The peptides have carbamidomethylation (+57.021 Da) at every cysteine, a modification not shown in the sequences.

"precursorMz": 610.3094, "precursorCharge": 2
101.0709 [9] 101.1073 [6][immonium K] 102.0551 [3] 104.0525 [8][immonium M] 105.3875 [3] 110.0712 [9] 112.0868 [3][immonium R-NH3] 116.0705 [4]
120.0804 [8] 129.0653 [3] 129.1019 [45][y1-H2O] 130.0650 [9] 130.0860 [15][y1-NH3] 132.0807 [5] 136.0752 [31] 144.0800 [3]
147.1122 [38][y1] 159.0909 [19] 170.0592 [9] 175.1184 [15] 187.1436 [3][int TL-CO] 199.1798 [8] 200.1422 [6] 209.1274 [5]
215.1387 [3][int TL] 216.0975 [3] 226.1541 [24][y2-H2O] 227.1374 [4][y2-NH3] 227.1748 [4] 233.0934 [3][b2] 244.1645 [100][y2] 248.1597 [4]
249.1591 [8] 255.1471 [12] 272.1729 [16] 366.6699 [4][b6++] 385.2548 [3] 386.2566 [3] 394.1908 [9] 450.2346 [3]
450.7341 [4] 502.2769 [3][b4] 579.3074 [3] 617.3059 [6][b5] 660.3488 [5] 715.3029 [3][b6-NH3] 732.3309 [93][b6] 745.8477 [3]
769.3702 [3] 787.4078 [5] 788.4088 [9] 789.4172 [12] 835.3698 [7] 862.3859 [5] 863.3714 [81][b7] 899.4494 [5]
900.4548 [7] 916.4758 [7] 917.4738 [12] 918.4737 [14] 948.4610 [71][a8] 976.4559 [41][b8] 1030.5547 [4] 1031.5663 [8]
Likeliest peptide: MTLRDDMIPK, probability 99%
Modifications: none
Elemental formula: C51H90N14O16S2
Monoisotopic mass: 1218.6101 Da
Intensity explained: 63%
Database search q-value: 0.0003
Source protein: Bactericidal permeability-increasing protein (BPI, P17213)
Taxon: Homo sapiens
Order taken from the database: M1-T2, L3-R4

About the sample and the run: The study covers Mycobacterium tuberculosis and Homo sapiens. Recorded for this sample: extract: FASP tryptic digest. Proteolytic enzyme: trypsin. Precursors were fragmented using HCD; instrument: Q Exactive.